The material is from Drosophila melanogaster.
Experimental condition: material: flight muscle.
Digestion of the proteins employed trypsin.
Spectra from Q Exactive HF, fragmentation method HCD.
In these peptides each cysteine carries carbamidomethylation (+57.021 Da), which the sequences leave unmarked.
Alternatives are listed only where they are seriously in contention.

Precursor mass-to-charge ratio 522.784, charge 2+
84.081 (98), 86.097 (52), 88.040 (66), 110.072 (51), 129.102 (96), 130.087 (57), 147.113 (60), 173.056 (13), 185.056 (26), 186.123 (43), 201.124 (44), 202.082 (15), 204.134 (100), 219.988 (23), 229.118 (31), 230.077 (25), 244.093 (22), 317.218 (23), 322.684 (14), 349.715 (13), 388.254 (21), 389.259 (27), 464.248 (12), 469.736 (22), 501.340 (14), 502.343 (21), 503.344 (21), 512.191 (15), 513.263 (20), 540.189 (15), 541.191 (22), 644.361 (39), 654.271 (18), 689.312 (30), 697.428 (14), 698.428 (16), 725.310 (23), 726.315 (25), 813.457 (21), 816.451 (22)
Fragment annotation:
immonium K-NH3: 84.081
y1-H2O: 129.102
y1-NH3: 130.087
y1: 147.113
a2: 201.124
b2: 229.118
y6++: 322.684
y6: 644.361
y8: 816.451
Sequence: VETAPAVETK
Assignment confidence: strong, 90%
Alternatives: none close
Modifications: none | Chemical formula: C45H77N11O17 | Monoisotopic mass: 1043.5499 Da | Bond coverage: 3 of 9 | Measured neutral mass: 1043.553 Da | Order not fixed by the main ion series: V1-E2, T3-A4, P5-T9